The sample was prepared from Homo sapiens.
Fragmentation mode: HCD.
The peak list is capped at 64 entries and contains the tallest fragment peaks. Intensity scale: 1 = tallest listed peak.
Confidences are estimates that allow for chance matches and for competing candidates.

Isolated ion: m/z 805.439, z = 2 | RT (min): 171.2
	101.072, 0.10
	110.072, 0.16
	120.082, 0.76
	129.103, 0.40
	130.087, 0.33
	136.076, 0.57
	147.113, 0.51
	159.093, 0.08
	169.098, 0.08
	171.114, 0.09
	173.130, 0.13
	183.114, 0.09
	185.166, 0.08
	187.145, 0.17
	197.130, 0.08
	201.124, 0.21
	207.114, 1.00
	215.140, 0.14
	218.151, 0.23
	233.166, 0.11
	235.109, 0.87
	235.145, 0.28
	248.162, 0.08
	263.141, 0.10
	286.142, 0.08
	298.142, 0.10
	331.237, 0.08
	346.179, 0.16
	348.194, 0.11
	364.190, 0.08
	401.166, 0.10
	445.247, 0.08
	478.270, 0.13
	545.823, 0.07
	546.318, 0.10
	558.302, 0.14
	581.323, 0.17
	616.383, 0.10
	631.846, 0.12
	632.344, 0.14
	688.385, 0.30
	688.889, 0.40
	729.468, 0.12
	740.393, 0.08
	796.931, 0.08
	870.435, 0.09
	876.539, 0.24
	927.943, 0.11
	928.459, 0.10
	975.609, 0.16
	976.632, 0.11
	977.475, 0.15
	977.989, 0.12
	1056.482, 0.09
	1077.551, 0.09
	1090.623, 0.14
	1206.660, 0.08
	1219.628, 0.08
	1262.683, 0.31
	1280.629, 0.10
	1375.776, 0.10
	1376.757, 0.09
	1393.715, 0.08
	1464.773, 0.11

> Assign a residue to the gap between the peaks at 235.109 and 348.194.
Measured gap 113.085 versus residue mass 113.084: a match to leucine or isoleucine (L/I).

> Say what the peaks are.
147.113 y1, 218.151 y2, 331.237 y3, 616.383 y5, 729.468 y6, 876.539 y7, 975.609 y8, 1090.623 y9, 545.823 y9++, 1262.683 y11, 631.846 y11++, 1375.776 y12, 688.385 y12++, 235.109 b2, 348.194 b3, 129.103 y1-H2O, 130.087 y1-NH3, 201.124 y2-NH3, 207.114 a2, 796.931 prec-NH3++, 171.114 int. LG, 286.142 int. LGD, 120.082 imm. F, 632.344 y11++ isotope, 688.889 y12++ isotope

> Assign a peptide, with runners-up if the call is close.
SFLGDDVFLRELAK, 99%

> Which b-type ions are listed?
b2 and b3.

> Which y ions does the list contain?
y1, y2, y3, y5, y6, y7, y8, y9, y11 and y12.

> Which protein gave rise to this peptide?
Glycogen phosphorylase, liver form (PYGL, P06737), residues 524 to 537.

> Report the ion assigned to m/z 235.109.
The signal at m/z 235.109 corresponds to b2, namely the first 2 residues (SF), charge 1+.